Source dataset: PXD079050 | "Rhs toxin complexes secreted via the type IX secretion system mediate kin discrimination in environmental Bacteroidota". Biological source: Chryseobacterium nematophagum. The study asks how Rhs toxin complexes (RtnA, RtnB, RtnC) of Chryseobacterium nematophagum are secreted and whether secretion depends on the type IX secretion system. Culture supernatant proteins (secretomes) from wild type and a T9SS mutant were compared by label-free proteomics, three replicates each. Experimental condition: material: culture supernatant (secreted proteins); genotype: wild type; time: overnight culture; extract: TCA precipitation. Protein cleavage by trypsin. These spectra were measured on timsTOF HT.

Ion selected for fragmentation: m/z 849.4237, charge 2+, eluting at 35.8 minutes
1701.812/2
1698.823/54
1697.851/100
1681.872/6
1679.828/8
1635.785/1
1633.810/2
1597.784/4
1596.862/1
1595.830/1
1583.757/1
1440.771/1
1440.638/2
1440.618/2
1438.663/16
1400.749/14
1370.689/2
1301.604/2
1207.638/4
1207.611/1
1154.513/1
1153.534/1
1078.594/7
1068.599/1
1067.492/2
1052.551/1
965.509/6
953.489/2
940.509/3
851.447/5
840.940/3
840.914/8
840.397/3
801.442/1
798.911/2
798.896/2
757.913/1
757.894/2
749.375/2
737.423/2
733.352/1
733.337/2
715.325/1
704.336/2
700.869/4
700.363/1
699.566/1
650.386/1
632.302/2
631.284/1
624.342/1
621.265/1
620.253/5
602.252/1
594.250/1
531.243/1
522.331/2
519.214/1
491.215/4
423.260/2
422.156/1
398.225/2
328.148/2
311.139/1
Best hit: TPEYEINNSQVYLK (confident)
Modified residues: none | Theoretical neutral mass: 1696.8308 Da | Share of listed intensity explained: 23% | Protein: Peptidoglycan synthetase (D1632_14985, A0A3M7LBN4) | Precursor neutral mass: 1696.833 Da | Stretches of unproven order: P2-E3, L13-K14
Ions assigned: 423.260 (y(3)), 522.331 (y(4)), 650.386 (y(5)), 737.423 (y(6)), 851.447 (y(7)), 965.509 (y(8)), 1078.594 (y(9)), 1207.638 (y(10)), 1370.689 (y(11)), 798.896 (y(13)(2+)), 328.148 (b(3)), 491.215 (b(4)), 620.253 (b(5)), 733.337 (b(6)), 1438.663 (b(12)), 602.252 (b(5)-18), 715.325 (b(6)-18), 840.914 (parent-17(2+)), 422.156 (int. EYE)